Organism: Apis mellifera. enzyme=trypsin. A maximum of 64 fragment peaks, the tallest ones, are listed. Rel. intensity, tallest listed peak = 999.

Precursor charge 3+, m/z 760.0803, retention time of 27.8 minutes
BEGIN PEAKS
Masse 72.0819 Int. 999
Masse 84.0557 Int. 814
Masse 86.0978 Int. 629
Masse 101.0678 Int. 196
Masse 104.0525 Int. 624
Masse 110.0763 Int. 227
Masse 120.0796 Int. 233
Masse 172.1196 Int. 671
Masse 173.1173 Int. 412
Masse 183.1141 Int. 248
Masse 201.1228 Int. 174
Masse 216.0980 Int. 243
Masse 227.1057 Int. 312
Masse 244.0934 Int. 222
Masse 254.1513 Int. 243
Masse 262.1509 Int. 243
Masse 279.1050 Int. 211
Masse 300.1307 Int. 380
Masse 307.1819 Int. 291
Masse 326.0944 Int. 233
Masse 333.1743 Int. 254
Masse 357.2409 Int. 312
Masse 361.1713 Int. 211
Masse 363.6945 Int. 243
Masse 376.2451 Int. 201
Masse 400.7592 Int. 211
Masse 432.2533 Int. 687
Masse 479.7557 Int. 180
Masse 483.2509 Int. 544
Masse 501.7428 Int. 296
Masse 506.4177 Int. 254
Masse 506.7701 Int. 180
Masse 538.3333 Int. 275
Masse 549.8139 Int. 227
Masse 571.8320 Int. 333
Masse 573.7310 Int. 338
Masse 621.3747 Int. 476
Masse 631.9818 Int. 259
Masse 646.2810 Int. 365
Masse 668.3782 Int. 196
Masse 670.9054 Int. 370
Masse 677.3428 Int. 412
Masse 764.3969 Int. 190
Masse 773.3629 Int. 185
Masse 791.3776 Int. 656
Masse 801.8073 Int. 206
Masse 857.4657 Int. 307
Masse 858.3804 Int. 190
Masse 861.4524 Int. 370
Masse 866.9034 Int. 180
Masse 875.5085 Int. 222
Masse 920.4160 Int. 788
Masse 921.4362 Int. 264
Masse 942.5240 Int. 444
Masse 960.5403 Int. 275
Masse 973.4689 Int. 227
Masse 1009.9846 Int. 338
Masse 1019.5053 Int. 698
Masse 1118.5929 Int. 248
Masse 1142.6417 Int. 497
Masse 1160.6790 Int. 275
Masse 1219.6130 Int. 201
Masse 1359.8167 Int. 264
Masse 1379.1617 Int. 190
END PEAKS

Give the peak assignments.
[(72.0819, "immonium V"), (86.0978, "immonium L/I"), (104.0525, "immonium M"), (183.1141, "b2-H2O"), (201.1228, "b2"), (216.0980, "int(EN-CO)"), (227.1057, "int(PE)"), (244.0934, "int(EN)"), (254.1513, "b3-H2O"), (262.1509, "y2"), (432.2533, "y4"), (501.7428, "y10-NH3^2"), (571.8320, "b11-H2O^2"), (621.3747, "b12-H2O^2"), (670.9054, "b13-H2O^2"), (677.3428, "y7"), (773.3629, "y8-H2O"), (791.3776, "y8"), (861.4524, "b8"), (920.4160, "y9"), (942.5240, "b9-H2O"), (960.5403, "b9"), (1019.5053, "y10"), (1118.5929, "y11"), (1142.6417, "b11-H2O"), (1160.6790, "b11"), (1219.6130, "y12")]

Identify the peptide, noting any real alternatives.
1) VTAIHPELVVTVVENGGMLGSR (prob. 99%)

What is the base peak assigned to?
The ion immonium V accounts for m/z 72.0819: the immonium ion of valine.

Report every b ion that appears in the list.
b2, b8, b9 and b11.

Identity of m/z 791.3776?
The annotation at m/z 791.3776 is y8, which stands for the last 8 residues (NGGMLGSR), charge 1+.

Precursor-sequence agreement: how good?
The deviation from the calculated m/z of 760.0790 is +1.7 ppm.